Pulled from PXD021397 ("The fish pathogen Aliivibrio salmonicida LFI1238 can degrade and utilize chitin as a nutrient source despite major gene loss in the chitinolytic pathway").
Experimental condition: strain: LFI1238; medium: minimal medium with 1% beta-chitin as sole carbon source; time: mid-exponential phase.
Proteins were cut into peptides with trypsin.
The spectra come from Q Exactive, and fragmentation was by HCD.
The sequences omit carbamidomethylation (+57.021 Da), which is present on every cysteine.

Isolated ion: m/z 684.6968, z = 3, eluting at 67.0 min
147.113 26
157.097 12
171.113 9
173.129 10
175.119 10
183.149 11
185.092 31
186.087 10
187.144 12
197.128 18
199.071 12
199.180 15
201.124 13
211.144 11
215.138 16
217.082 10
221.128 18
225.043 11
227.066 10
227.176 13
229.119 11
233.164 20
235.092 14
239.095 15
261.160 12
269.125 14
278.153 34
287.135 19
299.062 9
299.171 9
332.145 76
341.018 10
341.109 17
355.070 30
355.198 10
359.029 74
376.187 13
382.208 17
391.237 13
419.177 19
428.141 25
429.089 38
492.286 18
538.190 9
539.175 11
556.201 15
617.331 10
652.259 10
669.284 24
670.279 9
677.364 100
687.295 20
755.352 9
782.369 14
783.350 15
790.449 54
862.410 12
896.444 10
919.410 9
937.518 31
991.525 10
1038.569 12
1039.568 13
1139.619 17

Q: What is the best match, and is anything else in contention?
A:
1) EDNSQLLLTTFLGQTIMK (0.99)

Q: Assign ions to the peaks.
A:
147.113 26 y1
157.097 12 ?
171.113 9 ?
173.129 10 ?
175.119 10 ?
183.149 11 ?
185.092 31 ?
186.087 10 ?
187.144 12 ?
197.128 18 ?
199.071 12 ?
199.180 15 ?
201.124 13 ?
211.144 11 ?
215.138 16 ?
217.082 10 a2
221.128 18 ?
225.043 11 ?
227.066 10 b2-H2O
227.176 13 ?
229.119 11 ?
233.164 20 ?
235.092 14 ?
239.095 15 ?
261.160 12 ?
269.125 14 GQT-H2O internal
278.153 34 y2
287.135 19 GQT internal
299.062 9 ?
299.171 9 LGQ internal
332.145 76 ?
341.018 10 ?
341.109 17 b3-H2O
355.070 30 ?
355.198 10 ?
359.029 74 ?
376.187 13 ?
382.208 17 ?
391.237 13 y3
419.177 19 ?
428.141 25 b4-H2O
429.089 38 ?
492.286 18 y4
538.190 9 ?
539.175 11 ?
556.201 15 b5-H2O
617.331 10 ?
652.259 10 ?
669.284 24 b6-H2O
670.279 9 ?
677.364 100 y6
687.295 20 b6
755.352 9 ?
782.369 14 b7-H2O
783.350 15 b7-NH3
790.449 54 y7
862.410 12 ?
896.444 10 b8-NH3
919.410 9 ?
937.518 31 y8
991.525 10 ?
1038.569 12 y9
1039.568 13 y9 isotope
1139.619 17 y10

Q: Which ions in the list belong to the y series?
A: y1, y2, y3, y4, y6, y7, y8, y9 and y10.